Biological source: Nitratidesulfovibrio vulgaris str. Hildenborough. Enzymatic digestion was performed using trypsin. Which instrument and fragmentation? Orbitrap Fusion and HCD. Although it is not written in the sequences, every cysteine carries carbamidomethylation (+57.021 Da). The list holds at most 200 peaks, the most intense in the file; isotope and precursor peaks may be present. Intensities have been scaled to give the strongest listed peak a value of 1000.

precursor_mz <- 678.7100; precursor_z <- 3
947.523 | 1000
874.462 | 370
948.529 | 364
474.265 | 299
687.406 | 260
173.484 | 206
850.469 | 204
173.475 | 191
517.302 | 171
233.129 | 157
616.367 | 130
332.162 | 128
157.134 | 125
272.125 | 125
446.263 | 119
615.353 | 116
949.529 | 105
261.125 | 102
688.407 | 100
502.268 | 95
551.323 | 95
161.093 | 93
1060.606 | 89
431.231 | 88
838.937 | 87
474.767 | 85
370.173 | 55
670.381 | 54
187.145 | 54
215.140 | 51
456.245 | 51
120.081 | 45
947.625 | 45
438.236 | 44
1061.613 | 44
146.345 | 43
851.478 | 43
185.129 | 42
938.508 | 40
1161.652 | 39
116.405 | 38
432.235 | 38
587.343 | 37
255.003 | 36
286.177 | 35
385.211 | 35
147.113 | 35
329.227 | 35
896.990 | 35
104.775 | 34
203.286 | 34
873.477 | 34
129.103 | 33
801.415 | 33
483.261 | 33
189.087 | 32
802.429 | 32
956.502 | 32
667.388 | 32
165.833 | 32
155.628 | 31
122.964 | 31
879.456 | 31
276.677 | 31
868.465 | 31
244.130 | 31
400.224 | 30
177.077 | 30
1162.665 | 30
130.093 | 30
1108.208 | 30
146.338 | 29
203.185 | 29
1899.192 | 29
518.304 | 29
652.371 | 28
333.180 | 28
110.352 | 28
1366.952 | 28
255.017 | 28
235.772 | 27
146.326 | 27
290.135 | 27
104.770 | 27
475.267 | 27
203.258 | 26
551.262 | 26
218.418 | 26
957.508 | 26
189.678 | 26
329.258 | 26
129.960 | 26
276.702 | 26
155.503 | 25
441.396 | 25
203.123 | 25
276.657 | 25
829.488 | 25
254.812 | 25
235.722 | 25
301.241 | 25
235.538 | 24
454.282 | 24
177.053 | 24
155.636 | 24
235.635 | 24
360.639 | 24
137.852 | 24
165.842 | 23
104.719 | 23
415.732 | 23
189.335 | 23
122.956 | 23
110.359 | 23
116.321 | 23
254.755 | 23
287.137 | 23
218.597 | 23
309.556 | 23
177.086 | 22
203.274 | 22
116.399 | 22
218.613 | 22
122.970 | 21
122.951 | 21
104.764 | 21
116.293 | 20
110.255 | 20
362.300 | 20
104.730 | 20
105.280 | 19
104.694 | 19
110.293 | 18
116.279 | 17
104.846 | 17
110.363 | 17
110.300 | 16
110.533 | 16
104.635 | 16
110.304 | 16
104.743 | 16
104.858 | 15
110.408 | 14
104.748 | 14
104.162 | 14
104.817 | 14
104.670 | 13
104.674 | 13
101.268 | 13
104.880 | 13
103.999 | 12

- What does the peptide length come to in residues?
  Number of residues: 20.

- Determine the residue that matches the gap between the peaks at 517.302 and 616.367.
  The difference is 99.065, which corresponds to valine (V), residue mass 99.068.

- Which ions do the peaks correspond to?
  y9+ at 947.523, y9+ isotope at 948.529, b5+ at 474.265, y7+ at 687.406, y8+ at 850.469, y5+ at 517.302, int PY-CO at 233.129, y6+ at 616.367, int PYA at 332.162, int LA-CO at 157.134, b3-H2O+ at 272.125, y4+ at 446.263, int PYAVAL at 615.353, y9+ 2nd isotope at 949.529, int PY at 261.125, y7+ isotope at 688.407, int PYAVA at 502.268, a2+ at 161.093, y10+ at 1060.606, int PYAV at 431.231, b7-H2O+ at 670.381, int TL-CO at 187.145, int TL at 215.140, b5-H2O+ at 456.245, y10+ isotope at 1061.613, y8+ isotope at 851.478, int LA at 185.129, y11+ at 1161.652, int PYAV isotope at 432.235, b6+ at 587.343, int TLA at 286.177, b4-H2O+ at 385.211, y1+ at 147.113, b9+ at 873.477, y1-H2O+ at 129.103, b2+ at 189.087, b8+ at 802.429, b10-H2O+ at 956.502, y2-H2O+ at 244.130, int ALTN at 400.224, y11+ isotope at 1162.665, y5+ isotope at 518.304, y3+ at 333.180, b3+ at 290.135, b5+ isotope at 475.267, b10-H2O+ isotope at 957.508, int TNA at 287.137

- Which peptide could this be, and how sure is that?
    TSTLALTNATLPYAVALADK - 0.99

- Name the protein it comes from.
  Alanine dehydrogenase (ald, Q72EK7), residues 308 to 327.

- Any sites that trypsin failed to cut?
  None.